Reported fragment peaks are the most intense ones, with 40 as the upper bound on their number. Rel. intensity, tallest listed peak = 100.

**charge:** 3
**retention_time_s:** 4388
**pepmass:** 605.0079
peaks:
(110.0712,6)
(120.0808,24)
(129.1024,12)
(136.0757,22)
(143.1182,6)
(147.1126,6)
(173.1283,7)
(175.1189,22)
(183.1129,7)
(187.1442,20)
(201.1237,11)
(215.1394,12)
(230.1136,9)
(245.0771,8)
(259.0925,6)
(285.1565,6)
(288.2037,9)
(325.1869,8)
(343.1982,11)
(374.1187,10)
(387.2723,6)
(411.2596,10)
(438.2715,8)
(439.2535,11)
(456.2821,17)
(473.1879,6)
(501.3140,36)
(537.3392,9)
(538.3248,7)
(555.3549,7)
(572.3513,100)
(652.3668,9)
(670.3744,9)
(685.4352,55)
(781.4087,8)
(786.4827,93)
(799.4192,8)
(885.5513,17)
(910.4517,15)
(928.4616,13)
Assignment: QTLIVDEEVTLANVLR, probability 0.99
PTMs: none; Elemental formula: C79H137N21O27; Theoretical neutral mass: 1811.9993 Da; Error: +1.4 ppm; Explained intensity: 87%
Identified fragments:
175.1189 → y(1)
288.2037 → y(2)
387.2723 → y(3)
501.3140 → y(4)
572.3513 → y(5)
685.4352 → y(6)
786.4827 → y(7)
885.5513 → y(8)
230.1136 → b(2)
343.1982 → b(3)
456.2821 → b(4)
555.3549 → b(5)
670.3744 → b(6)
799.4192 → b(7)
928.4616 → b(8)
325.1869 → b(3)-18
438.2715 → b(4)-18
439.2535 → b(4)-17
537.3392 → b(5)-18
538.3248 → b(5)-17
652.3668 → b(6)-18
781.4087 → b(7)-18
910.4517 → b(8)-18
173.1283 → int VT-28
183.1129 → int VT-18
187.1442 → int TL-28
201.1237 → int VT
215.1394 → int TL
245.0771 → int DE
259.0925 → int EE
285.1565 → int ANV
374.1187 → int DEE
473.1879 → int VDEE

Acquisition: Protein cleavage by trypsin. Acquisition: HCD on Orbitrap Exploris 480.